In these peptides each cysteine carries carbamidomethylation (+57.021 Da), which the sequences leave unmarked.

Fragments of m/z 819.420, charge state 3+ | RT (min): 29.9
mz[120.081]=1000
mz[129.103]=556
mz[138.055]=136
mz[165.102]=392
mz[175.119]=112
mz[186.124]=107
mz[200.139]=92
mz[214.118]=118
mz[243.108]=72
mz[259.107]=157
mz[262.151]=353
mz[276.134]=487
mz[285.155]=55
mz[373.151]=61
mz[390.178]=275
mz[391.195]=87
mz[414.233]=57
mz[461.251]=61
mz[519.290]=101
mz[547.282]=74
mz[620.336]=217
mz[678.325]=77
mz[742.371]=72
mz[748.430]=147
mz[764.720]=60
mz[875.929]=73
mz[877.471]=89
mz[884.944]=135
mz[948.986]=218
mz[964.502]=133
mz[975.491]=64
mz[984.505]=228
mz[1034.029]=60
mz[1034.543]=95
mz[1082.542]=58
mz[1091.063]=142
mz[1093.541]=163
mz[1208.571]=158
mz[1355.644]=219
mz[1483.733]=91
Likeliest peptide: FQNVAKEGVKFDESEKTKESR - very high
Modifications: none | Monoisotopic mass: 2455.2343 Da | Intensity explained: 81% | Bond coverage: 17 of 20 | Protein match: Endoplasmin (HSP90B1, P14625) | Residues whose order the peaks leave open: F1-Q2, E7-V9
Ion assignments:
175.119  y1
262.151  y2
391.195  y3
519.290  y4
620.336  y5
748.430  y6
877.471  y7
964.502  y8
1093.541  y9
547.282  y9++
1208.571  y10
1355.644  y11
678.325  y11++
1483.733  y12
742.371  y12++
884.944  y15++
948.986  y16++
984.505  y17++
1034.029  y18++
1091.063  y19++
276.134  b2
390.178  b3
875.929  y15-H2O++
975.491  y17-H2O++
1082.542  y19-NH3++
259.107  b2-NH3
373.151  b3-NH3
186.124  int(NV-CO)
200.139  int(AK)
214.118  int(NV)
243.108  int(QN)
285.155  int(NVA)
414.233  int(KEGV)
120.081  F immonium

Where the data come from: The sample under study is from Homo sapiens. Experimental condition: material: peripheral blood mononuclear cells; treatment: inflammatory stimulation; extract: cytoplasmic protein fraction; method: Q Exactive, shotgun LC-MS/MS. Enzyme: trypsin. Fragmentation: HCD.